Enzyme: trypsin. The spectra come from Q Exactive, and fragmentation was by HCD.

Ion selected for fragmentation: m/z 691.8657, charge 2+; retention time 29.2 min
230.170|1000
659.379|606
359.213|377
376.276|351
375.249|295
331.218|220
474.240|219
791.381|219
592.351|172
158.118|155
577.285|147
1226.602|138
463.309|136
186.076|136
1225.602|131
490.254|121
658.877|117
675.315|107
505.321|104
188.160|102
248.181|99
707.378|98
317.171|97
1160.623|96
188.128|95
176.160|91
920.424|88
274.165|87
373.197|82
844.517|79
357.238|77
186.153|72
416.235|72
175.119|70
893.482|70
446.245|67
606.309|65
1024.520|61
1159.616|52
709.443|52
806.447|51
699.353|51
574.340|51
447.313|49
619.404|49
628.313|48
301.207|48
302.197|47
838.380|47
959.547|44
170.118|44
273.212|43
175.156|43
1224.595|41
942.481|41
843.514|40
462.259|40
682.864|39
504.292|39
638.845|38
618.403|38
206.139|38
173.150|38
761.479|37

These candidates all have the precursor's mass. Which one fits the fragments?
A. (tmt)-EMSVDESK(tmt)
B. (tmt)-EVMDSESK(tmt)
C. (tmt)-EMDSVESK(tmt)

The answer is (tmt)-EMSVDESK(tmt), option A. Series b and y, matched ions: 12 for A, 7 for B and 9 for C.

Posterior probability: 99%
Fragment ions: 230.170: whole tag, 359.213: b1, 376.276: y1, 331.218: a1, 791.381: b5, 592.351: y3, 577.285: b3, 463.309: y2, 490.254: b2, 707.378: y4, 920.424: b6, 893.482: y6, 1024.520: y7, 806.447: y5, 574.340: y3-H2O, 462.259: a2, 682.864: prec-H2O 2+